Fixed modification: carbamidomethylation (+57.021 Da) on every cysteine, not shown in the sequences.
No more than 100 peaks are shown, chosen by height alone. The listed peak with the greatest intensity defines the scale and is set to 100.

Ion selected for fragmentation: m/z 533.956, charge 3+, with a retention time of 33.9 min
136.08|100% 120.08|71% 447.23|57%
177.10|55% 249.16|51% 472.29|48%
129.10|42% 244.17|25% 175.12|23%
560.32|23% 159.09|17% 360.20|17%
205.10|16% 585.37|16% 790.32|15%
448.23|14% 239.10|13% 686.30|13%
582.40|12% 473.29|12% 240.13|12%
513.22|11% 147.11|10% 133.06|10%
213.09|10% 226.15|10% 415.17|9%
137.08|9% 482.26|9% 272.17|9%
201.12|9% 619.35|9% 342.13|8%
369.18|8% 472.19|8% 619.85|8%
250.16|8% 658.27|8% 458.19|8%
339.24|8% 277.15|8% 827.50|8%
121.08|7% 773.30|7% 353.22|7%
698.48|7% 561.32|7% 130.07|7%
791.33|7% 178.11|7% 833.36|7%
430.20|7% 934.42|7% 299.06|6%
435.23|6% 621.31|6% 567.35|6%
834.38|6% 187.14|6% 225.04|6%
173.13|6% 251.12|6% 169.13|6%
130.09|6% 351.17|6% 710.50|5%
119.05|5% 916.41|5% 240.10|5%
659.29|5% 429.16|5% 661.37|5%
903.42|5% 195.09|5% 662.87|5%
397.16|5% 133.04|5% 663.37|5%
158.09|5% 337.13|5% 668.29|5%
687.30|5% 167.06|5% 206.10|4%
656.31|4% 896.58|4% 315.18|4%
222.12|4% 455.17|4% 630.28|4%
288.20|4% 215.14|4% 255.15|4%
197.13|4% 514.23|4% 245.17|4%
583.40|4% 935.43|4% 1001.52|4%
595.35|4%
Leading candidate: GFASPDEWKPLKPK - confident
Elemental formula: C76H114N18O20; Explained intensity: 30%; Backbone bonds with an ion: 8 of 13; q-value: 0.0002; From protein: Dienelactone hydrolase domain-containing protein (RRG08_002496, A0AAE1DTV9); Position in protein: 166-179; Measured neutral mass: 1598.846 Da; Residues whose order the peaks leave open: G1-F2, P5-E7, P10-K12
Assignments:
- 120.08: immonium F
- 121.08: immonium F iso1
- 129.10: y(1)-H2O
- 130.09: y(1)-NH3
- 147.11: y(1)
- 159.09: immonium W
- 177.10: a(2)
- 178.11: a(2) iso1
- 205.10: b(2)
- 206.10: b(2) iso1
- 226.15: y(2)-H2O
- 244.17: y(2)
- 245.17: y(2) iso1
- 339.24: internal KPL
- 429.16: internal SPDE
- 582.40: y(5)
- 583.40: y(5) iso1
- 619.35: y(10)²⁺
- 619.85: y(10)²⁺ iso1
- 656.31: internal PDEWK
- 662.87: y(11)²⁺
- 663.37: y(11)²⁺ iso1
- 710.50: y(6)
- 896.58: y(7)

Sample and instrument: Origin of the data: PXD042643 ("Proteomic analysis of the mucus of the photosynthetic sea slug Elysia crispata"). Source organism: Elysia crispata. Sample details: material: mucus; time: adult. Digested with trypsin. MS instrument: Q Exactive | fragmentation: HCD.